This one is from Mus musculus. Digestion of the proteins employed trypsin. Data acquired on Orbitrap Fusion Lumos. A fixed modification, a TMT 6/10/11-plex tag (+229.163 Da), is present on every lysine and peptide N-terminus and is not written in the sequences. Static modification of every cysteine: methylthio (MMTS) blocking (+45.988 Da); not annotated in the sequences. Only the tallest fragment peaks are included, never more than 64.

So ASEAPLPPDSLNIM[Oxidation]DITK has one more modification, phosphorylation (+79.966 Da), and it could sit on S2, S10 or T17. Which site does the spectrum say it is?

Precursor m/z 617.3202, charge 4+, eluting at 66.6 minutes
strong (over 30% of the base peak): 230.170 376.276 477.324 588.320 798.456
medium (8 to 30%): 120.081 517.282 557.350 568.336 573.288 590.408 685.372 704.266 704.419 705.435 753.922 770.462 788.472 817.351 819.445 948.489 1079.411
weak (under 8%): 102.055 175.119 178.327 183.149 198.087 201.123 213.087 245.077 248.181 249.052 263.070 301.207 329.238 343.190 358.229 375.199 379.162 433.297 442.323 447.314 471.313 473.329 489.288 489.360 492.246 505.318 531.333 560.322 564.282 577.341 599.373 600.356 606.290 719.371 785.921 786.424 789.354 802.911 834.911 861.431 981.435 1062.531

Modification site S10, peptide ASEAPLPPDS[Phospho]LNIM[Oxidation]DITK. Ion(s) y2+ at 477.324, y3+ at 590.408 and y4+ at 705.435: match for S10, no match for T17. ion(s): b3+ at 517.282, b5+ at 685.372 and b6+ at 798.456 | fits: S10 | does not fit: S2.

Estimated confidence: very strong
Peak annotations:
376.276 y1+
477.324 y2+
590.408 y3+
705.435 y4+
834.911 y12++
301.207 b1+
517.282 b3+
588.320 b4+
685.372 b5+
798.456 b6+
788.472 y5-CH4SO+
785.921 y12-H3PO4++
802.911 y12-CH4SO++
489.288 a3+
560.322 a4+
770.462 a6+
213.087 PD internal
263.070 M[Oxidation]D internal
704.266 PPDS[Phospho]LN internal
102.055 imm. E
230.170 whole tag
786.424 y12-H3PO4++ isotope